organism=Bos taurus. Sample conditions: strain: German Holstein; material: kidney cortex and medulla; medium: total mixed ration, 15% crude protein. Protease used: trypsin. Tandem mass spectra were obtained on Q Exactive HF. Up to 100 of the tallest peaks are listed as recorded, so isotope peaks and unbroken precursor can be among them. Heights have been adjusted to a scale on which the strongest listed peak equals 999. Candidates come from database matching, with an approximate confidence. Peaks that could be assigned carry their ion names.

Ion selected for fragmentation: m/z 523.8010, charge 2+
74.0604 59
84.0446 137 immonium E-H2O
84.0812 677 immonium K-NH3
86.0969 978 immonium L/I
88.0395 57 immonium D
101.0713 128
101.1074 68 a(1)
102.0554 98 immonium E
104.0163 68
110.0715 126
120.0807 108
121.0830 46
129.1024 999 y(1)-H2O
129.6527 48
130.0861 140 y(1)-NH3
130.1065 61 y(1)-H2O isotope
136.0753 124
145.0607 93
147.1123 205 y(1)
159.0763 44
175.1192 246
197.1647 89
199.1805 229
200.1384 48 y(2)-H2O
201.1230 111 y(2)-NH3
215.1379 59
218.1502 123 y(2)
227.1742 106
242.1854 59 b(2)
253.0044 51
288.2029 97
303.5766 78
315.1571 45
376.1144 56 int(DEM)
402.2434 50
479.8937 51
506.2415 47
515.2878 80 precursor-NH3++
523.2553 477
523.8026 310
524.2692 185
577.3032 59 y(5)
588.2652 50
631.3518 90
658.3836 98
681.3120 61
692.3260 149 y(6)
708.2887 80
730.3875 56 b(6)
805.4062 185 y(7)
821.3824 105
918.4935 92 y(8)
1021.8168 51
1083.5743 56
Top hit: KLIDEMVAK
Certainty: confident
Formula: C46H83N11O14S; Precursor mass error: +3.1 ppm; Matched intensity: 56%; Backbone bonds with an ion: 7 of 8; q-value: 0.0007; From protein: Protein XRP2 (RP2, A7Z024); Protein positions: 252-260; Measured neutral mass: 1045.587 Da; Order taken from the database: E5-M6